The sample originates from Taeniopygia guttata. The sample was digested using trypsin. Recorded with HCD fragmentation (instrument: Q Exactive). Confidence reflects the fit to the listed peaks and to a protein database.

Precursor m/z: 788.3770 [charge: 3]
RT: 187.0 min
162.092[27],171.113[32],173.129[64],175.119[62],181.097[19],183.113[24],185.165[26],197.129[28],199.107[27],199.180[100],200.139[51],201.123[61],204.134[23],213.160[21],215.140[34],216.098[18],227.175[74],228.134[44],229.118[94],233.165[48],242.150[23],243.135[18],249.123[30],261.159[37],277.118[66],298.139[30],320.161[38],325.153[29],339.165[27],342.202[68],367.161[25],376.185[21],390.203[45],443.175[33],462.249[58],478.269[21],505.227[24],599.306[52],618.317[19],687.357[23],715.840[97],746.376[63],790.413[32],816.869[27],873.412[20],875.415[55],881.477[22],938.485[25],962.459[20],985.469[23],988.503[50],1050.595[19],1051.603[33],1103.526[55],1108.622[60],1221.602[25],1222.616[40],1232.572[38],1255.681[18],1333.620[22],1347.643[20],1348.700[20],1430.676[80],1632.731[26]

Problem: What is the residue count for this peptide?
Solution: 20 residues long.

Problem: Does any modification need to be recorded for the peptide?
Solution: None to report.

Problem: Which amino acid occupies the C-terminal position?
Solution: Residue: arginine (R).

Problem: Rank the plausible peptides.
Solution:
1. LDLFEISDPTEDLEFHGVMR, 99%

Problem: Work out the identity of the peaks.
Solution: 715.840 y12 2+; 229.118 b2; 1430.676 y12; 342.202 b3; 746.376 y6; 175.119 y1; 201.123 a2; 462.249 y4; 875.415 y7; 1103.526 y9; 599.306 y5; 988.503 y8; 390.203 internal LFE; 1232.572 y10; 443.175 internal DPTE; 816.869 y14 2+; 1632.731 y14; 505.227 internal DLFE; 1333.620 y11; 376.185 internal DLF; 873.412 y15 2+; 618.317 b5

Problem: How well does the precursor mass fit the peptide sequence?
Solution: The mass error is -2.5 ppm, as the calculated m/z is 788.3790.

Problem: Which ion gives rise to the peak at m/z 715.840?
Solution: m/z 715.840, ion y12 2+, the last 12 residues (PTEDLEFHGVMR), charge 2+.